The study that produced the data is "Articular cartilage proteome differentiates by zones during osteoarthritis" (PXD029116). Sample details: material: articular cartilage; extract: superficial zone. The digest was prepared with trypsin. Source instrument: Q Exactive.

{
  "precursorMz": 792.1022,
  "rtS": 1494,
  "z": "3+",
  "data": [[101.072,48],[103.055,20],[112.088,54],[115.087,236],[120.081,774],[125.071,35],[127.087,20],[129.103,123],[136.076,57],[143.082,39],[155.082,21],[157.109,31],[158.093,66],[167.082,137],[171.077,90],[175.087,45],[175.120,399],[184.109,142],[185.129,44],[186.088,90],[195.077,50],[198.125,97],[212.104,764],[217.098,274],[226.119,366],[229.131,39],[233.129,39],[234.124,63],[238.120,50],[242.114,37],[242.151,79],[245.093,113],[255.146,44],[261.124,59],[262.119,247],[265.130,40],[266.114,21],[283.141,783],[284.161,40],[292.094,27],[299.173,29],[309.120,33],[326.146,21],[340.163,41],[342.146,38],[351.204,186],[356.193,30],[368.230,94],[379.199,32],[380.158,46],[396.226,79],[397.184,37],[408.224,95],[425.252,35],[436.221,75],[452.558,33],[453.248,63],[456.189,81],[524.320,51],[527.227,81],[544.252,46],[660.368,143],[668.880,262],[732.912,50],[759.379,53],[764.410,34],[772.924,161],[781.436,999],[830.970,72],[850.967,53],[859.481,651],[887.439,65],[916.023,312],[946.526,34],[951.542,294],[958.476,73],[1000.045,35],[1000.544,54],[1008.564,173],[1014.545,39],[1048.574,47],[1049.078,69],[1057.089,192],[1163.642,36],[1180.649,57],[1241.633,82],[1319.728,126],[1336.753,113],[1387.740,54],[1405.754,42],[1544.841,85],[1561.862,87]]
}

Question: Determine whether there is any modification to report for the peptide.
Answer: Modifications to report: none.

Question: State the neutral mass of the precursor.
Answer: By the relation M = (m/z − 1.00728) × 3, M is 2373.285 Da.

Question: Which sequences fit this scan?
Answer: FNPNAIGVPQPYLNKLNYRR [99%]

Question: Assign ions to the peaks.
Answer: y1 175.120, y10 1336.753, y10++ 668.880, y11++ 732.912, y12 1561.862, y12++ 781.436, y13++ 830.970, y14++ 859.481, y15++ 916.023, y16++ 951.542, y17++ 1008.564, y18++ 1057.089, b2 262.119, b5 544.252, y1-H2O 157.109, y1-NH3 158.093, y7-NH3 946.526, y10-NH3 1319.728, y10-NH3++ 660.368, y12-NH3 1544.841, y12-NH3++ 772.924, y14-NH3++ 850.967, y17-NH3++ 1000.045, y18-NH3++ 1048.574, b2-NH3 245.093, b3-NH3 342.146, b4-NH3 456.189, b5-NH3 527.227, a2 234.124, int(NP-CO) 184.109, int(AI) 185.129, int(NA) 186.088, int(PQ-CO) 198.125, int(NP) 212.104, int(PQ) 226.119, int(PY-CO) 233.129, int(AIG) 242.151, int(PY) 261.124, int(PNA) 283.141, int(NAI) 299.173, int(NPN) 326.146, int(NAIG) 356.193, int(PNAI) 396.226, int(NPNA) 397.184, int(PNAIG) 453.248, immonium Q 101.072, immonium R-NH3 112.088, immonium F 120.081, immonium Y 136.076, y17-NH3++ M+1 1000.544, y18-NH3++ M+1 1049.078

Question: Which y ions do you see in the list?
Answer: y1, y10, y11, y12, y13, y14, y15, y16, y17 and y18.

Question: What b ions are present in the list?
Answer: b2 and b5.

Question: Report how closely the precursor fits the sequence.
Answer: The theoretical m/z is 792.0975, which gives an error of +6.0 ppm.

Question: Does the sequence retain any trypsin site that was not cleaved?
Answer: The count is 2, after K15 and R19.